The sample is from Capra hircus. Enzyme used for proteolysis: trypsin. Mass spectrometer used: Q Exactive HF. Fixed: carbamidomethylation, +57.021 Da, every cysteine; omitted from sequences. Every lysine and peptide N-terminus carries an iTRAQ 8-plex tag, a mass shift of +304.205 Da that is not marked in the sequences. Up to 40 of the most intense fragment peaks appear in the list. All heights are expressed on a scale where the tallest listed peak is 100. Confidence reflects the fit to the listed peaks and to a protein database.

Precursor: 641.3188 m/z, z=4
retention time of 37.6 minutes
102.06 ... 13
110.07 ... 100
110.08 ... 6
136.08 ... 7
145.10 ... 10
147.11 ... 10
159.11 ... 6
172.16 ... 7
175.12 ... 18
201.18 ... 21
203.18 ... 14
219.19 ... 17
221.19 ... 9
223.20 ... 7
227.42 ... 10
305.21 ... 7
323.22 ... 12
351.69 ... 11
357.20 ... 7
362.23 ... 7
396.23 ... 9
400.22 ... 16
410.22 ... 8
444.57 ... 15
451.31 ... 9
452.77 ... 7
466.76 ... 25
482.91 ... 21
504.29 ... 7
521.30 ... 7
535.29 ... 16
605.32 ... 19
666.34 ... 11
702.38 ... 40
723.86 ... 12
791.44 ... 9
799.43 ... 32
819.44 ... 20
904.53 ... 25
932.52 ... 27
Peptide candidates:
1. RN[Ammonia-loss]GGFIHFDDTSEPPTETVR: moderate, 70%
2. other: very weak, 30%
Interpreted peaks:
102.06 ... 13 (Imm-E)
110.07 ... 100 (Imm-H)
110.08 ... 6 (?)
136.08 ... 7 (?)
145.10 ... 10 (?)
147.11 ... 10 (?)
159.11 ... 6 (?)
172.16 ... 7 (?)
175.12 ... 18 (y1)
201.18 ... 21 (?)
203.18 ... 14 (?)
219.19 ... 17 (?)
221.19 ... 9 (?)
223.20 ... 7 (?)
227.42 ... 10 (?)
305.21 ... 7 (whole tag)
323.22 ... 12 (?)
351.69 ... 11 (y6^2+)
357.20 ... 7 (b7^3+)
362.23 ... 7 (?)
396.23 ... 9 (?)
400.22 ... 16 (y7^2+)
410.22 ... 8 (b5^2+)
444.57 ... 15 (b9^3+)
451.31 ... 9 (?)
452.77 ... 7 (?)
466.76 ... 25 (b6^2+)
482.91 ... 21 (b10^3+)
504.29 ... 7 (y4)
521.30 ... 7 (?)
535.29 ... 16 (b7^2+)
605.32 ... 19 (y5)
666.34 ... 11 (b9^2+)
702.38 ... 40 (y6)
723.86 ... 12 (b10^2+)
791.44 ... 9 (a5)
799.43 ... 32 (y7)
819.44 ... 20 (b5)
904.53 ... 25 (a6)
932.52 ... 27 (b6)